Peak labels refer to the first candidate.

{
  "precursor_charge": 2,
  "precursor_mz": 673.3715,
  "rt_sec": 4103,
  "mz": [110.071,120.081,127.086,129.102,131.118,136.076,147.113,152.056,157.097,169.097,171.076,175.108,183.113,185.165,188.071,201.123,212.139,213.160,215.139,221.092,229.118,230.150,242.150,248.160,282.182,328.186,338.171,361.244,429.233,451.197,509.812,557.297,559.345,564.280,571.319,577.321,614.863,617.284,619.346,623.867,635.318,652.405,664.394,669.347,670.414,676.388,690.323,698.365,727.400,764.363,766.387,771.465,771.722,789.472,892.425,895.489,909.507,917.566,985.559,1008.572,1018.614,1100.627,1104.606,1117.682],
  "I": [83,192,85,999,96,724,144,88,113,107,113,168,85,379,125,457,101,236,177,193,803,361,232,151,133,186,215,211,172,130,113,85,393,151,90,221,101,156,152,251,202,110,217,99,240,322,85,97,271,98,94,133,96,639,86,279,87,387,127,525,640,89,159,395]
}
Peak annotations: 175.108 = y2, 338.171 = y3, 619.346 = y6, 242.150 = b2, 727.400 = b6, 895.489 = b8, 1008.572 = b9, 157.097 = y2-H2O, 577.321 = b10-H2O++, 282.182 = PAI internal, 136.076 = imm. Y
Likeliest peptide: LQEEKVPAIYGV
Estimated confidence: 90%
Close rivals: none
Formula: C62H100N14O19 | Theoretical neutral mass: 1344.7289 Da | Precursor error: -0.3 ppm | Intensity explained: 21% | Cleavages seen: 5 of 11 | Protein match: Carbamoyl-phosphate synthase [ammonia], mitochondrial (CPS1, P31327) | Location: 153-164 | Neutral mass: 1344.728 Da | Order not shown by the fragments: L1-Q2, E3-V6, P7-A8, G11-V12

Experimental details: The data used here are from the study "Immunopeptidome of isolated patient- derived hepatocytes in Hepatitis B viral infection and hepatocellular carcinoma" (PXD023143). The sample was sourced from Homo sapiens. Prep note: protease digestion skipped. MS2 spectra: HCD, acquired on Orbitrap Fusion Lumos.